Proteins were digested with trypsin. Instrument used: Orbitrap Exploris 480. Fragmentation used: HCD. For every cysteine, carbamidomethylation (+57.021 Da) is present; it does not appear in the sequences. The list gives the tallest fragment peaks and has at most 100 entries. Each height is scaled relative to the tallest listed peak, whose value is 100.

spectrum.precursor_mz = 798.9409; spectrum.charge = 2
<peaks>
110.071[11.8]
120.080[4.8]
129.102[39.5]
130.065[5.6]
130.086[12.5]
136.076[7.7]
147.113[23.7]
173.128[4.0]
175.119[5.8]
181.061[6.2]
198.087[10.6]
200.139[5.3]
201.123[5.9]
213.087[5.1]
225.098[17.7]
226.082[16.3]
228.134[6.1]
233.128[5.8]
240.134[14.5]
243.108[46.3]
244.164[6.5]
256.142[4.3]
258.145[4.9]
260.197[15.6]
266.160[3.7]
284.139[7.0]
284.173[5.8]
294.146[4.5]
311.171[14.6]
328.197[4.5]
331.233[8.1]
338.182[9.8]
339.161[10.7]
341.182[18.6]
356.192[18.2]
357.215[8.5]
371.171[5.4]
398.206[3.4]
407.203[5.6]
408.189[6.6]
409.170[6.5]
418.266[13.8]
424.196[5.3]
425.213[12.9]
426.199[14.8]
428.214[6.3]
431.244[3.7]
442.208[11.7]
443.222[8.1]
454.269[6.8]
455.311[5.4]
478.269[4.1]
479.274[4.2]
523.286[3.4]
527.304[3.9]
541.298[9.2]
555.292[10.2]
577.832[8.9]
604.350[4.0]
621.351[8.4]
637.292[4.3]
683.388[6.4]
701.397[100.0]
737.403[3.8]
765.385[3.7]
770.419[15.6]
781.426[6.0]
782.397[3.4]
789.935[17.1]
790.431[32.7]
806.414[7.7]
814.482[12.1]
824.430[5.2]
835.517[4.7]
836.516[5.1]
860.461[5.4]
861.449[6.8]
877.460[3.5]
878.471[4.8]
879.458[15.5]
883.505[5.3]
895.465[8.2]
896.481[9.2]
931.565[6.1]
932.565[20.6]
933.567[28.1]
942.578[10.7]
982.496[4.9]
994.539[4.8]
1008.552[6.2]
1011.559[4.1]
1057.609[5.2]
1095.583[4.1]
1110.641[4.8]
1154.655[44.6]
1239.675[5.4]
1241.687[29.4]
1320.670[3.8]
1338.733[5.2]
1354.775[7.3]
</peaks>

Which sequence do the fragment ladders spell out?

Given a precursor m/z of 798.9409 and a charge of 2+, the neutral mass equals 1595.867 Da.

y ladder as read from the C-terminus, with water plus a proton (19.018) as the base:
y1 147.113: +128.095 = K
y2 260.197: +113.084 = L/I
y3 331.233: +71.036 = A
y4 418.266: +87.033 = S
y5 604.350: +186.084 = W
y6 701.397: +97.047 = P
y7 814.482: +113.085 = L/I
y8 942.578: +128.096 = K
y9 1057.609: +115.031 = D
y10 1154.655: +97.046 = P
y11 1241.687: +87.032 = S
y12 1354.775: +113.088 = L/I
From the final y ion to the whole peptide (MH+): 242.10 = a gap that may be N + Q (this step gives no order)

b series, read from the N-terminus, starting from a proton (1.007):
b2 243.108: +242.101 = a gap that may be N + Q (this step gives no order)
b3 356.192: +113.084 = L/I
b4 443.222: +87.030 = S
b? 896.481: +453.259 = an open gap

Combined: <242.101>LSPDKLPWSALK. These steps give only the mass of each gap. Any L could be I.

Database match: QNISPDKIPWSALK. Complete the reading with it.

242.101 = QN (calculated 242.102)
The peptide's calculated mass is 1595.867 Da.

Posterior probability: 99%
Labelled peaks:
| m/z | ion |
|---|---|
| 129.102 | y1-H2O |
| 130.086 | y1-NH3 |
| 147.113 | y1 |
| 173.128 | internal IS-CO |
| 200.139 | internal NI-CO |
| 201.123 | internal IS |
| 213.087 | internal PD |
| 225.098 | b2-H2O |
| 226.082 | b2-NH3 |
| 228.134 | internal NI |
| 243.108 | b2 |
| 256.142 | internal PW-CO |
| 260.197 | y2 |
| 284.139 | internal PW |
| 328.197 | a3 |
| 331.233 | y3 |
| 338.182 | b3-H2O |
| 341.182 | internal PDK |
| 356.192 | b3 |
| 357.215 | internal DKI |
| 371.171 | internal PWS |
| 418.266 | y4 |
| 425.213 | b4-H2O |
| 426.199 | b4-NH3 |
| 428.214 | internal SPDK |
| 442.208 | internal PWSA |
| 443.222 | b4 |
| 454.269 | internal PDKI |
| 555.292 | internal PWSAL |
| 577.832 | y10^2+ |
| 604.350 | y5 |
| 621.351 | y11^2+ |
| 637.292 | b6-H2O |
| 683.388 | y6-H2O |
| 701.397 | y6 |
| 765.385 | b7-H2O |
| 789.935 | parent-H2O^2+ |
| 790.431 | parent-NH3^2+ |
| 814.482 | y7 |
| 878.471 | b8-H2O |
| 879.458 | b8-NH3 |
| 896.481 | b8 |
| 942.578 | y8 |
| 1057.609 | y9 |
| 1154.655 | y10 |
| 1241.687 | y11 |
| 1354.775 | y12 |